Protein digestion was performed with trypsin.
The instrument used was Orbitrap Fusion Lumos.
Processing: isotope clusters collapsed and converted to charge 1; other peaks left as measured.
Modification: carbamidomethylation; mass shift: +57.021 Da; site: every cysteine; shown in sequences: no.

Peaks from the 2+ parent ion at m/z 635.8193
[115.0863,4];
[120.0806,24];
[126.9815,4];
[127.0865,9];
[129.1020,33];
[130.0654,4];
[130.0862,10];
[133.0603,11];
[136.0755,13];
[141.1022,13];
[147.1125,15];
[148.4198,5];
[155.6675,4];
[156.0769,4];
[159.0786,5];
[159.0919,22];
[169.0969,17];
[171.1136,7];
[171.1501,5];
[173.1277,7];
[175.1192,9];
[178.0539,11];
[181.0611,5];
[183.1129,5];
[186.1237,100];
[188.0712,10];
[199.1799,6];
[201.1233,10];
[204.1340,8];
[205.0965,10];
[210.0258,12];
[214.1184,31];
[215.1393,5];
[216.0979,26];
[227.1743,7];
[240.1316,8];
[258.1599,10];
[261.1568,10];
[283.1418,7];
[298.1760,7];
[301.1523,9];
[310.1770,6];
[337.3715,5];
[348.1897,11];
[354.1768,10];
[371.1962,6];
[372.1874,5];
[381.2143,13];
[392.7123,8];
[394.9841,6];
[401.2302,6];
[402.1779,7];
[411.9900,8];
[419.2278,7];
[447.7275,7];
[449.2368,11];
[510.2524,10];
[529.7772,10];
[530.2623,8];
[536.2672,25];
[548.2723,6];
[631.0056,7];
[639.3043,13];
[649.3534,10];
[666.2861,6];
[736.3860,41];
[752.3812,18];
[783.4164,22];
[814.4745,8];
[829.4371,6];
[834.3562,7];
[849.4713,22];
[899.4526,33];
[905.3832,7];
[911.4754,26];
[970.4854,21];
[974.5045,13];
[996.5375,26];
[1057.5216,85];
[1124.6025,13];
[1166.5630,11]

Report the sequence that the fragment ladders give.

Precursor record: m/z 635.8193 | charge 2+ | neutral mass 1269.624 Da.

y ions: C-terminus first, starting mass water plus a proton (19.018):
y1 147.1125: +128.0947 = K
y2 310.1770: +163.0645 = Y
y3 381.2143: +71.0373 = A
y4 510.2524: +129.0381 = E
y5 639.3043: +129.0519 = E
y6 752.3812: +113.0769 = L/I
y7 899.4526: +147.0714 = F
y8 970.4854: +71.0328 = A
y9 1057.5216: +87.0362 = S
From the last y ion to the intact peptide (MH+): 213.11 = a gap (could be G + R, or N + V, in either order)

b series | from N-terminus | start H+ (1.007):
b2 214.1184: +213.1111 = a gap (could be G + R, or N + V, in either order)
b3 301.1523: +87.0339 = S
b4 372.1874: +71.0351 = A

These singly charged ions give only part of the sequence: (213.1111 Da)SAFLEEAYK. Any L could be I.

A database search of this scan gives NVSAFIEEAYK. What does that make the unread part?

- NV: calculated 213.111, observed 213.1111
Calculated mass 1269.624 Da; observed 1269.624 Da.

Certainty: firm
Peaks accounted for:
| m/z | ion |
|---|---|
| 120.0806 | imm. F |
| 129.1020 | y1-H2O |
| 130.0862 | y1-NH3 |
| 136.0755 | imm. Y |
| 147.1125 | y1 |
| 186.1237 | a2 |
| 214.1184 | b2 |
| 283.1418 | b3-H2O |
| 301.1523 | b3 |
| 310.1770 | y2 |
| 354.1768 | b4-H2O |
| 372.1874 | b4 |
| 381.2143 | y3 |
| 419.2278 | int SAFI |
| 510.2524 | y4 |
| 639.3043 | y5 |
| 752.3812 | y6 |
| 899.4526 | y7 |
| 970.4854 | y8 |
| 1057.5216 | y9 |